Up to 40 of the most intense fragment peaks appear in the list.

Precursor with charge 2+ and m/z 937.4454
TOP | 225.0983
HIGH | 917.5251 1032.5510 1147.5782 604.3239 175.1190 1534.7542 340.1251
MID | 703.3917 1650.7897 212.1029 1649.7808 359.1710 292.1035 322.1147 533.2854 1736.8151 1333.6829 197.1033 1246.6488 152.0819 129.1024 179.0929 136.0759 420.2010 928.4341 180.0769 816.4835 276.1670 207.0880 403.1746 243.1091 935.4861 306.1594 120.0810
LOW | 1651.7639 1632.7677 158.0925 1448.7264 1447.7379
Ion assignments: 158.09 y1-NH3 | 175.12 y1 | 197.10 a2 | 207.09 b2-H2O | 225.10 b2 | 306.16 y2 | 322.11 b3-H2O | 340.13 b3 | 403.17 y3-NH3 | 420.20 y3 | 533.29 y4 | 604.32 y5 | 703.39 y6 | 816.48 y7 | 917.53 y8 | 928.43 prec-H2O++ | 1032.55 y9 | 1147.58 y10 | 1246.65 y11 | 1333.68 y12 | 1534.75 y14 | 1632.77 y15-NH3 | 1649.78 y15 | 1650.79 y15 isotope | 1736.82 y16
Matches: {"HSN[Deamidated]SNSVDDTIVALNMR": "99%"}
Mods: deamidation on N3
Elemental formula: C75H124N24O30S
Mass error: +6.8 ppm
Share of listed intensity explained: 76%
From protein: Nuclear pore complex protein Nup98-Nup96 (NUP98, P52948)
Residues: 678-694
Taxon: Homo sapiens
Neutral mass: 1872.876 Da

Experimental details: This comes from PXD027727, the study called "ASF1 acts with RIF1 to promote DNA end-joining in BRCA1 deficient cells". The biological source of the sample is Homo sapiens. Sample conditions: strain: HEK293T; material: cells; genotype: overexpression of SFB-tagged ASF1A; treatment: bait: SFB-ASF1A; extract: tandem affinity purification. Protease used: trypsin. Instrument: Q Exactive HF (fragmentation by HCD).